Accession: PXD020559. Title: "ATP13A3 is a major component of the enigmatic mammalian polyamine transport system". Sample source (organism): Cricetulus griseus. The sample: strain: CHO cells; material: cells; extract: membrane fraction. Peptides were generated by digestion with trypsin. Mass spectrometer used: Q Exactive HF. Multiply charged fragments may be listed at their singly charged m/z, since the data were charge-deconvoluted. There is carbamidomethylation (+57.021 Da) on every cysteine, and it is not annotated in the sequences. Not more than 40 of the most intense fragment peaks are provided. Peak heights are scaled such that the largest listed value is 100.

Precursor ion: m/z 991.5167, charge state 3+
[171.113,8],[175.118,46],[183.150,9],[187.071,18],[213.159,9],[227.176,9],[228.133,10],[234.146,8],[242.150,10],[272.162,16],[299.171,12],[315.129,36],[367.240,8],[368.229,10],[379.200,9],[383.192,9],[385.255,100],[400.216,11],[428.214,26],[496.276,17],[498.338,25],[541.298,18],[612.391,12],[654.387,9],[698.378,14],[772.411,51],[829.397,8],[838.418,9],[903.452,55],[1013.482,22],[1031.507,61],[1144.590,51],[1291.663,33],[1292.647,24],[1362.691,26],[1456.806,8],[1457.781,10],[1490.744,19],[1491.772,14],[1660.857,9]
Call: GEQILLSDNAASLAVQAFLQMCNLPIR (prob. 99%)
Molecular formula: C129H214N36O40S2
Intensity explained: 79%
Bonds covered: 16 of 26
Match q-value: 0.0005
Measured neutral mass: 2971.528 Da
Order taken from the database: G1-E2, S7-L13, A14-V15, C22-N23, P25-I26
Peak identities:
385.255	y3
1031.507	y8
903.452	y7
772.411	y6
1144.590	y9
175.118	y1
315.129	b3
1291.663	y10
1362.691	y11
428.214	b4
498.338	y4
1490.744	y12
541.298	b5
187.071	b2
272.162	internal-ASL
299.171	internal-AVQ
400.216	a4
228.133	internal-VQ
242.150	internal-QI
368.229	y3-NH3
654.387	b6
1660.857	y14
838.418	b8-H2O
227.176	internal-IL
171.113	internal-AV